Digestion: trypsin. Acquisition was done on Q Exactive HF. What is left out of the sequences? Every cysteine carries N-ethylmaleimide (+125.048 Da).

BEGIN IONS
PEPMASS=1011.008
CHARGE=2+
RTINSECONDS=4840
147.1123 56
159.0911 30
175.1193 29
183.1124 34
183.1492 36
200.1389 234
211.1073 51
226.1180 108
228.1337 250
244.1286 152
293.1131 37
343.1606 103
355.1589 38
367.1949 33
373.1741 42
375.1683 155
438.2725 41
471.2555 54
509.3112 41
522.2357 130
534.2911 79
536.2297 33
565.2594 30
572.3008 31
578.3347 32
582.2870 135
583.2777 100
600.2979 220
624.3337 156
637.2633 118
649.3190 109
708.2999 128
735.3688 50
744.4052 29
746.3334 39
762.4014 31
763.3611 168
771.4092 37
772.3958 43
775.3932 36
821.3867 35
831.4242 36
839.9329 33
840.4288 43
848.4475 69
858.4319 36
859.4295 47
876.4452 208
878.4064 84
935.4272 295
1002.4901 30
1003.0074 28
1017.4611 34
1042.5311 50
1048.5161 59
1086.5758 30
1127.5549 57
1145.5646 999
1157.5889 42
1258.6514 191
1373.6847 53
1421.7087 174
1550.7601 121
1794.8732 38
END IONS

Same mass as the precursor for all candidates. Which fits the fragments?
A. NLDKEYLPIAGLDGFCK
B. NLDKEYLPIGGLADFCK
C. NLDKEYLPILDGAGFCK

Selected: B, NLDKEYLPIGGLADFCK.

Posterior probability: 0.99
Peak assignments: 147.1123 = y(1) | 200.1389 = a(2) | 211.1073 = b(2)-17 | 228.1337 = b(2) | 244.1286 = int. DK | 293.1131 = int. EY | 343.1606 = b(3) | 355.1589 = int. DKE-18 | 373.1741 = int. DKE | 375.1683 = y(2) | 438.2725 = int. PIGGL | 471.2555 = b(4) | 509.3112 = int. PIGGLA | 522.2357 = y(3) | 534.2911 = int. KEYL | 572.3008 = b(10)^2+ | 582.2870 = b(5)-18 | 583.2777 = b(5)-17 | 600.2979 = b(5) | 637.2633 = y(4) | 708.2999 = y(5) | 735.3688 = a(6) | 746.3334 = b(6)-17 | 763.3611 = b(6) | 821.3867 = y(6) | 831.4242 = y(14)-17^2+ | 839.9329 = y(14)^2+ | 840.4288 = y(14)^2+ M+1 | 848.4475 = a(7) | 858.4319 = b(7)-18 | 876.4452 = b(7) | 878.4064 = y(7) | 935.4272 = y(8) | 1002.4901 = parent-17^2+ | 1048.5161 = y(9) | 1086.5758 = b(9) | 1127.5549 = y(10)-18 | 1145.5646 = y(10) | 1258.6514 = y(11) | 1421.7087 = y(12) | 1550.7601 = y(13)